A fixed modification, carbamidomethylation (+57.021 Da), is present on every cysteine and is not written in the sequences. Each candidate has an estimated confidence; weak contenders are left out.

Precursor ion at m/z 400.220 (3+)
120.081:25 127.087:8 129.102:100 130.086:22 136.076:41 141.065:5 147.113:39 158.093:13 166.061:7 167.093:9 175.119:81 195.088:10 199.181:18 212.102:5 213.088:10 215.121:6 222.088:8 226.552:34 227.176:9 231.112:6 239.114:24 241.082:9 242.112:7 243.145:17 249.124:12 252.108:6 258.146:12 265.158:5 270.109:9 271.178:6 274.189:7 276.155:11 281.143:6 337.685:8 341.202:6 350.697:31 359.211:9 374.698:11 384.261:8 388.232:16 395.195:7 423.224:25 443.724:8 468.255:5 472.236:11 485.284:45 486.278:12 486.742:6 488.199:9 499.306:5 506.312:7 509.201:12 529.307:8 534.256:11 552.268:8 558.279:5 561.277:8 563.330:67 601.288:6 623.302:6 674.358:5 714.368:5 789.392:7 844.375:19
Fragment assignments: y1 +R (175.119) | y2 +V (274.189) | y3 +N (388.232) | y4 +P (485.284) | y4^2 (243.145) | y7 +DED (844.375) | y8^2 +K (486.742) | b2 +LL (227.176) | b6 (714.368) | y1-NH3 (158.093) | y4-NH3 (468.255) | a2 (199.181) | int. KDED (488.199)
Top hit: LLKDEDPNVR [0.99]
PTMs: none
Calculated mass: 1197.6354 Da
Explained intensity: 25%
Bonds covered: 6 of 9
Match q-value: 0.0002
Protein match: HEAT repeat-containing protein (Ferpe_1712, H9UE25)
Protein positions: 1364-1373
Protein's organism: Fervidobacterium pennivorans
Order taken from the database: D4-D6

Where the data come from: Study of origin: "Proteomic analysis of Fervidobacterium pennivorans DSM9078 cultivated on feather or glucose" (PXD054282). The sample under study is from Fervidobacterium pennivorans DSM 9078. Conditions of this sample: strain: DSM 9078; genome: CP003260. Protease for the digest: trypsin. Data were collected on Orbitrap Exploris 480.